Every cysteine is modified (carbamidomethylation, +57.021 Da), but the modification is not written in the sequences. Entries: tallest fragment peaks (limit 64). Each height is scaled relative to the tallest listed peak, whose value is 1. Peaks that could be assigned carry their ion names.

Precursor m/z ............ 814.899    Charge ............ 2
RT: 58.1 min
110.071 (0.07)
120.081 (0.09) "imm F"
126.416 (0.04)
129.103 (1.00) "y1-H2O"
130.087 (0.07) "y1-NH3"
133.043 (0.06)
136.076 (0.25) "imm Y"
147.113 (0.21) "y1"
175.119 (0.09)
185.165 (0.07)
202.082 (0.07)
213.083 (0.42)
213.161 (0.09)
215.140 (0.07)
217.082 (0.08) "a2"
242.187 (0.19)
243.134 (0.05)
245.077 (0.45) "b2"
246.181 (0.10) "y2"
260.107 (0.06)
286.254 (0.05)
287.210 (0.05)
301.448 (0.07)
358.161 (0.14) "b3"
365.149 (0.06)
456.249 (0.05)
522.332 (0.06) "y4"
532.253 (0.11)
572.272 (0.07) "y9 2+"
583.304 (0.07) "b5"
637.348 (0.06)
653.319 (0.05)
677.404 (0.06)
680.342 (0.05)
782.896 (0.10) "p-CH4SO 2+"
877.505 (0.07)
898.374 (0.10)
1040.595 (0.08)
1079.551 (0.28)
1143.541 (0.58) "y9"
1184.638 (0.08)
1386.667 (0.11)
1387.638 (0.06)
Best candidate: DELKPFM[Oxidation]DDYLVK (confident)
Elemental formula: C74H113N15O24S
Calculated mass: 1627.7804 Da
Bond coverage: 7 of 12
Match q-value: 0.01
Neutral mass: 1627.783 Da

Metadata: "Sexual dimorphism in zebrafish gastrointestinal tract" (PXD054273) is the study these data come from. Species sampled: Danio rerio. Conditions of this sample: material: gastrointestinal tract. Proteolysis: trypsin. Measured on Q Exactive HF (HCD).